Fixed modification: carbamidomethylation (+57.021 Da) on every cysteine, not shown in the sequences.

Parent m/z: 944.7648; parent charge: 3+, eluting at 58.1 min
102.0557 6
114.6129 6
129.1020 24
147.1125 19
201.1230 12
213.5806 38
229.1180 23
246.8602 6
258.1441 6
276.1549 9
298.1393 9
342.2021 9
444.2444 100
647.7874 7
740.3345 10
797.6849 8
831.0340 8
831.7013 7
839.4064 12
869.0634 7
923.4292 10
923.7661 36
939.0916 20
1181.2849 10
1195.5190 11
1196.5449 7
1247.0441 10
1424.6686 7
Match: DLLTHCVIQDDLDKDCSNM[Oxidation]VPAEK
Reliability: very likely, 90%
Modified residues: oxidation on M19
Molecular formula: C116H190N32O44S3
Calculated monoisotopic mass: 2831.2776 Da
Precursor mass error: -1.8 ppm
Share of listed intensity explained: 67%
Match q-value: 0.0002
From protein: Acyl-coenzyme A thioesterase 11 (Acot11, Q8VHQ9)
Position in protein: 195-218
Species: Mus musculus
Precursor neutral mass: 2831.273 Da
Assigned peaks: 102.0557 Imm-E, 129.1020 y(1)-H2O, 147.1125 y(1), 201.1230 a(2), 229.1180 b(2), 258.1441 y(2)-H2O, 276.1549 y(2), 298.1393 PAE internal, 342.2021 b(3), 444.2444 y(4), 647.7874 y(11)²⁺, 740.3345 b(6), 831.0340 y(21)³⁺, 839.4064 b(7), 923.4292 precursor-CH4SO³⁺, 939.0916 precursor-NH3³⁺, 1195.5190 y(20)²⁺

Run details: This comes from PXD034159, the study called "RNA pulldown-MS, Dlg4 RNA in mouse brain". Taxon: Mus musculus. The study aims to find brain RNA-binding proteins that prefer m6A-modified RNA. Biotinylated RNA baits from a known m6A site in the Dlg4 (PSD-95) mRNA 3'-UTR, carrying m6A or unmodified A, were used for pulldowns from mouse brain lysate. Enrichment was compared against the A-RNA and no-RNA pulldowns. The sample: material: brain lysate; extract: RNA pulldown eluate (biotin elution). Proteins were subjected to digestion with trypsin. Instrument for these spectra: Q Exactive HF.